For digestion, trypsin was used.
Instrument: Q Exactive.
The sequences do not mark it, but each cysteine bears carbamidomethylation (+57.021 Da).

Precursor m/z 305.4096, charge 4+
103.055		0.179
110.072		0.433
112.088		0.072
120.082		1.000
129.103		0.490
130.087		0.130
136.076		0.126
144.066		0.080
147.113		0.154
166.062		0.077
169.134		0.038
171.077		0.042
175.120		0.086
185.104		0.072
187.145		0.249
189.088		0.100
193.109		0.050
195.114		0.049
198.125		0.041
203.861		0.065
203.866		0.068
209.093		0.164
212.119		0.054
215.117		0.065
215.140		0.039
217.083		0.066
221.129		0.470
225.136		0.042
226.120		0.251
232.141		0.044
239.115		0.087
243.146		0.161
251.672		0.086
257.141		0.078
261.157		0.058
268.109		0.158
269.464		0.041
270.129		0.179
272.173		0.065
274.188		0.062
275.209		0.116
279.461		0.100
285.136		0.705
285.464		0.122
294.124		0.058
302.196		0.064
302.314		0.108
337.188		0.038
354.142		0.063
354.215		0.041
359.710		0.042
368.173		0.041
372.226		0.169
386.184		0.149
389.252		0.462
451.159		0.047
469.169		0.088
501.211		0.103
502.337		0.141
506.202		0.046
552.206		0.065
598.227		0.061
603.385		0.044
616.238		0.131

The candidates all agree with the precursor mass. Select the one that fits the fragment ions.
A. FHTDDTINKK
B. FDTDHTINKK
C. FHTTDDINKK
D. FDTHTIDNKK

Option A.

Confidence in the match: 99%
Matched peaks: 110.072 = Imm-H; 120.082 = Imm-F; 129.103 = y1-H2O; 130.087 = y1-NH3; 147.113 = y1; 187.145 = int TI-CO; 189.088 = int TD-CO; 215.140 = int TI; 217.083 = int TD; 239.115 = int HT; 243.146 = int NK; 251.672 = y4++; 257.141 = a2; 275.209 = y2; 285.136 = b2; 302.196 = y5++; 354.142 = int HTD; 359.710 = y6++; 368.173 = b3-H2O; 372.226 = y3-NH3; 386.184 = b3; 389.252 = y3; 469.169 = int HTDD; 501.211 = b4; 502.337 = y4; 598.227 = b5-H2O; 603.385 = y5; 616.238 = b5